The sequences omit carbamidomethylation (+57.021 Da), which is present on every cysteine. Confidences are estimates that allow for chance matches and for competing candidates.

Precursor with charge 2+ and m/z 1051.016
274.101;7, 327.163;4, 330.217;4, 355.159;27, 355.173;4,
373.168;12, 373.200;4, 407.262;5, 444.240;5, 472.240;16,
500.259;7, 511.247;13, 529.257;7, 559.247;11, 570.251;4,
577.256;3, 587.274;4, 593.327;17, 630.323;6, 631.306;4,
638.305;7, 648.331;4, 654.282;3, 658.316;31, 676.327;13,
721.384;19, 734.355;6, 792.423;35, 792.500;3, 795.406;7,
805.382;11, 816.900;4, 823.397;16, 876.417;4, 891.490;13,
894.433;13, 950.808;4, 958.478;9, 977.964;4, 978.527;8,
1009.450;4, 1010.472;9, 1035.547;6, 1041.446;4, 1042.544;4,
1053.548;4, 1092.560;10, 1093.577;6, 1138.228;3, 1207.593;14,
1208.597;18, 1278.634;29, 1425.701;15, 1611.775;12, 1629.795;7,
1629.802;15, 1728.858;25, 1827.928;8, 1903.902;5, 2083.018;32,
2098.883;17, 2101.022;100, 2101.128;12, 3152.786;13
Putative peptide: DASVVGFFADGGSVAQGEFLK (confident, 99%)
Formula: C95H141N23O31
Theoretical neutral mass: 2100.0164 Da
Matched intensity: 71%
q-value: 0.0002
Neutral mass: 2100.017 Da
Order taken from the database: D1-S3, G17-E18, F19-K21
Fragment ions: 274.101 b3 | 355.159 b4-H2O | 373.168 b4 | 407.262 y3 | 472.240 b5 | 511.247 b6-H2O | 529.257 b6 | 593.327 y5 | 631.306 y13-NH3++ | 648.331 a7 | 658.316 b7-H2O | 676.327 b7 | 721.384 y6 | 792.423 y7 | 795.406 a8 | 805.382 b8-H2O | 823.397 b8 | 876.417 b9-H2O | 891.490 y8 | 894.433 b9 | 978.527 y9 | 1009.450 b10 | 1035.547 y10 | 1092.560 y11 | 1207.593 y12 | 1208.597 y12 M+1 | 1278.634 y13 | 1425.701 y14 | 1611.775 y16-H2O | 1629.795 y16 | 1728.858 y17 | 1827.928 y18 | 2101.022 p

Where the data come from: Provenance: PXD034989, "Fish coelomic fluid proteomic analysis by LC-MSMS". The enzyme used for digestion was trypsin. Spectra from timsTOF Pro.